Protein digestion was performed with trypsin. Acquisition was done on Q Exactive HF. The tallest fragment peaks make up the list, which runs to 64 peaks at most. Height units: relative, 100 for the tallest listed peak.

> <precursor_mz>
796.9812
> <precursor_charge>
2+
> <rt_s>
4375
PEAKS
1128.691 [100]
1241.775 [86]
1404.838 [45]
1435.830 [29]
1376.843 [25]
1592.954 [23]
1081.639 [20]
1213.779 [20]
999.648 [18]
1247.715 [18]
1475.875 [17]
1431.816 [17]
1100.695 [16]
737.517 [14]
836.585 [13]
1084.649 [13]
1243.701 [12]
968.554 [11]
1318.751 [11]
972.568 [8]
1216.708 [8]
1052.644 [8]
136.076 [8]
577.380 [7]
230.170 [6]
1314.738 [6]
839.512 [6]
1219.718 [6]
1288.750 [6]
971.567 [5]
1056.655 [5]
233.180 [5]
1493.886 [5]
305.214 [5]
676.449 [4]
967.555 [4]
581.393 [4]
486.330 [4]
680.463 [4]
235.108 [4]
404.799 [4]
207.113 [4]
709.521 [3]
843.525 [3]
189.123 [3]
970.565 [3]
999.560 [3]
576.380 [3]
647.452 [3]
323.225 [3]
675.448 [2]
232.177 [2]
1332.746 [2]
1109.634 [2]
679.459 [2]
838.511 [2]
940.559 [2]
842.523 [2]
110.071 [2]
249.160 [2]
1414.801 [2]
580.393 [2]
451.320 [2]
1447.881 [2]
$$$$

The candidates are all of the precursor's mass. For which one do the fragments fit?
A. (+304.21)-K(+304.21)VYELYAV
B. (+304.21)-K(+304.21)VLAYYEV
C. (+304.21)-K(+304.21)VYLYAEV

A = (+304.21)-K(+304.21)VYELYAV. Totals of matched b and y ions: 8 for A, 3 for B and 4 for C.

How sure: 0.99
Matched peaks: 136.08 -> Imm-Y; 189.12 -> y2+; 207.11 -> int. YA-CO; 235.11 -> int. YA; 305.21 -> cleaved tag; 709.52 -> a1+; 737.52 -> b1+; 836.59 -> b2+; 999.65 -> b3+; 1100.70 -> a4+; 1128.69 -> b4+; 1213.78 -> a5+; 1241.78 -> b5+; 1376.84 -> a6+; 1404.84 -> b6+; 1447.88 -> a7+; 1475.88 -> b7+; 1592.95 -> prec+